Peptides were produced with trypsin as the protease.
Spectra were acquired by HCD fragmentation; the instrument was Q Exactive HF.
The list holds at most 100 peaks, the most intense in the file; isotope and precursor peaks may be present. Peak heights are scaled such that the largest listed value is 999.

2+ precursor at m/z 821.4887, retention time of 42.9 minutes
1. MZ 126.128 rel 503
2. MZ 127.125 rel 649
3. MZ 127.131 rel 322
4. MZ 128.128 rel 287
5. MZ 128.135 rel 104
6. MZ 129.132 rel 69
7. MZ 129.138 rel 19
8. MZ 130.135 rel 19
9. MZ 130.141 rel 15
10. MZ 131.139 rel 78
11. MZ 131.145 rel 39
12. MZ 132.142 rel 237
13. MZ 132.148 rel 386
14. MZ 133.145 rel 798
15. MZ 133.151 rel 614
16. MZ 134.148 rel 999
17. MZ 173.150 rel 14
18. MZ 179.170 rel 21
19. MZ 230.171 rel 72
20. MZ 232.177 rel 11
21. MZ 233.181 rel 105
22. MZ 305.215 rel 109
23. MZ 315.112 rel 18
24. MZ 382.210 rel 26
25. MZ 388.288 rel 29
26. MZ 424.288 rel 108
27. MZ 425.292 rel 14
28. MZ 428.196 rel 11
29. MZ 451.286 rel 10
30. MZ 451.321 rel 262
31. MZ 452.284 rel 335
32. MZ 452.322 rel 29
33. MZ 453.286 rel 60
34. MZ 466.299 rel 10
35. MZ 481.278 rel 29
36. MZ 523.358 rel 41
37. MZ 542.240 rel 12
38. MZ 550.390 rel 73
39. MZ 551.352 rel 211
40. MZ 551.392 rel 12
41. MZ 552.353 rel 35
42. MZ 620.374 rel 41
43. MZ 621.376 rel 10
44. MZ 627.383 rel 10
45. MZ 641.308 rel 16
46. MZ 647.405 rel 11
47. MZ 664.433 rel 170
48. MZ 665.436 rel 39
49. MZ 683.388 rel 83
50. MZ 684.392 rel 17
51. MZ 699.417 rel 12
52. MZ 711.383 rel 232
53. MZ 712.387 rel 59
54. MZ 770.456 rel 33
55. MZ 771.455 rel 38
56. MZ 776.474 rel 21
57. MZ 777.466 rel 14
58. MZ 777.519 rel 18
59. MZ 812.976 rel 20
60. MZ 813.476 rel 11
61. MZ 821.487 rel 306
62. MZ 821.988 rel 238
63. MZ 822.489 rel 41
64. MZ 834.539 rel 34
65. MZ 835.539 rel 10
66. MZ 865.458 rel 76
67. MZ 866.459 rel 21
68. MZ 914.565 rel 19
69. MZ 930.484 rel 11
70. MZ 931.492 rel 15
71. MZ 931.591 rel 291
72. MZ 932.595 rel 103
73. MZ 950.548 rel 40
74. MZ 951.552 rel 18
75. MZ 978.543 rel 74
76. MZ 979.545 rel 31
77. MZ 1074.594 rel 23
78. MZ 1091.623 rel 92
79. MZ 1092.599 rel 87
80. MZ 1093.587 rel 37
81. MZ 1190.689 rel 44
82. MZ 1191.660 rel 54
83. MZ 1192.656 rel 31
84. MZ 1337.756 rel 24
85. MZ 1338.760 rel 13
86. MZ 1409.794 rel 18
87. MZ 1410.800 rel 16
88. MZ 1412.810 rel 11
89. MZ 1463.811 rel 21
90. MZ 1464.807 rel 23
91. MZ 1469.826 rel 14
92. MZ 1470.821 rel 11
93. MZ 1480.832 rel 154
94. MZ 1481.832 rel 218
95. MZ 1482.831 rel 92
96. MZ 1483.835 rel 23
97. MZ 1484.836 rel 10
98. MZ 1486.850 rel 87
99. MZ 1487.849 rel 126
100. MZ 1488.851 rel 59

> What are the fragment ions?
451.321 [y1] | 550.390 [y2] | 664.433 [y3] | 777.519 [y4] | 834.539 [y5] | 931.591 [y6] | 466.299 [y6(2+)] | 1091.623 [y7] | 1190.689 [y8] | 452.284 [b1] | 551.352 [b2] | 711.383 [b3] | 865.458 [b5] | 978.543 [b6] | 1191.660 [b8] | 647.405 [y3-17] | 914.565 [y6-17] | 1074.594 [y7-17] | 424.288 [a1] | 523.358 [a2] | 683.388 [a3] | 950.548 [a6] | 812.976 [precursor-17(2+)] | 821.487 [precursor(2+)] | 315.112 [C(cam)PG internal] | 382.210 [PGIN internal] | 428.196 [C(cam)PGI internal] | 481.278 [PGINV internal] | 305.215 [intact tag] | 126.128 [reporter] | 127.125 [reporter] | 127.131 [reporter] | 128.128 [reporter] | 128.135 [reporter] | 129.132 [reporter] | 129.138 [reporter] | 130.135 [reporter] | 130.141 [reporter] | 131.139 [reporter] | 131.145 [reporter] | 132.142 [reporter] | 132.148 [reporter] | 133.145 [reporter] | 133.151 [reporter] | 134.148 [reporter] | 425.292 [a1+i] | 452.322 [y1+i] | 453.286 [b1+i] | 551.392 [y2+i] | 552.353 [b2+i] | 665.436 [y3+i] | 684.392 [a3+i] | 712.387 [b3+i] | 813.476 [precursor-17(2+)+i] | 821.988 [precursor(2+)+i] | 822.489 [precursor(2+)+2i] | 835.539 [y5+i] | 866.459 [b5+i] | 932.595 [y6+i] | 951.552 [a6+i] | 979.545 [b6+i] | 1192.656 [b8+i]

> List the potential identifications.
* (tmtpro)-FVC(cam)PGINVK(tmtpro)	99%

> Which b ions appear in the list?
b1, b2, b3, b5, b6 and b8.

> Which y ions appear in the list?
y1, y2, y3, y4, y5, y6, y7 and y8.

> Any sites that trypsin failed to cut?
Zero missed sites.

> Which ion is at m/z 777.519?
Ion: y4. m/z: 777.519. Corresponds to the last 4 residues (INVK), charge 1+.